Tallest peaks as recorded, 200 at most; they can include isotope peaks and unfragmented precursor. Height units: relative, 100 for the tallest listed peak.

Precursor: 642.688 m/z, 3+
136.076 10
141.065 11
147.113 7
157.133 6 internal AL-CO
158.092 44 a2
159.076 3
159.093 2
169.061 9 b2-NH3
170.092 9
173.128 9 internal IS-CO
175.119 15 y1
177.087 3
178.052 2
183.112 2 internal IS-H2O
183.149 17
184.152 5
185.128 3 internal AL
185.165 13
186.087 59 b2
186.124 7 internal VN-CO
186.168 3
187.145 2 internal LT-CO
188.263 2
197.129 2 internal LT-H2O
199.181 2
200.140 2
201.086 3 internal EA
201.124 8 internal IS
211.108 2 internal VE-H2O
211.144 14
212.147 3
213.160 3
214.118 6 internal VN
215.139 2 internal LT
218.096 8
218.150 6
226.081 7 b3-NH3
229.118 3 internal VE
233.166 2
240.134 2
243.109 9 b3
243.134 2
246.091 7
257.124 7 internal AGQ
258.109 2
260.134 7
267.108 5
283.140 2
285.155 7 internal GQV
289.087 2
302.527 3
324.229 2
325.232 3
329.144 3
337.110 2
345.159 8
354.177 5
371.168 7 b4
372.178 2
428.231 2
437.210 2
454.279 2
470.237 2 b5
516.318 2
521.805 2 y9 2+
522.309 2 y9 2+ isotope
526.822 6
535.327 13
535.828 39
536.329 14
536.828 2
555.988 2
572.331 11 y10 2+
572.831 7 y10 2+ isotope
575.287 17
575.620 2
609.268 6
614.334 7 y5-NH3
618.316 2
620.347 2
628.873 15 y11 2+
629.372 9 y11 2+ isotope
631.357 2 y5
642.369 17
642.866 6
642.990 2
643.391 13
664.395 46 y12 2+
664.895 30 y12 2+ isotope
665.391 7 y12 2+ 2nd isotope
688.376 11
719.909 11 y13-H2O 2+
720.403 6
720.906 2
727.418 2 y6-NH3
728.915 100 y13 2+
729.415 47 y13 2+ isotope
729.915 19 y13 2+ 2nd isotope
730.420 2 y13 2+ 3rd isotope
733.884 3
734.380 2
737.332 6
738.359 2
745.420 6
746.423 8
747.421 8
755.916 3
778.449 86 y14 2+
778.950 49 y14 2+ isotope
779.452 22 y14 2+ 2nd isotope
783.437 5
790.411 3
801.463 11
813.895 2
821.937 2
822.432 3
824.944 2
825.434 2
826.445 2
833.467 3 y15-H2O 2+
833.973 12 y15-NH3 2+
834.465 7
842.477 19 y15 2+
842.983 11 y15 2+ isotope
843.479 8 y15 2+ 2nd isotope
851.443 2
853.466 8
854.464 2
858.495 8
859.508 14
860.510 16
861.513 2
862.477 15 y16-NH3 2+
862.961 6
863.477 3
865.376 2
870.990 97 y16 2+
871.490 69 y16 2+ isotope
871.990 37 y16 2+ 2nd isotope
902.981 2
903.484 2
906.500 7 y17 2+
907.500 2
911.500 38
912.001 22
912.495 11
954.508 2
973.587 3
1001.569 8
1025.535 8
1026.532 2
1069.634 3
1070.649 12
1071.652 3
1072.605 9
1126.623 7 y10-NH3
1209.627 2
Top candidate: NAGQVEALTANLISVNRR
Estimated confidence: 0.99
Alternatives: n/a
Modified residues: none
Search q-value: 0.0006
Observed mass: 1925.042 Da
Order taken from the database: A10-I13, S14-R17

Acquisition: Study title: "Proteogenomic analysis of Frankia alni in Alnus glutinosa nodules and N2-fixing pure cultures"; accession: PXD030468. Taxonomy: Frankia alni. Enzyme: trypsin. Data were collected on Q Exactive HF.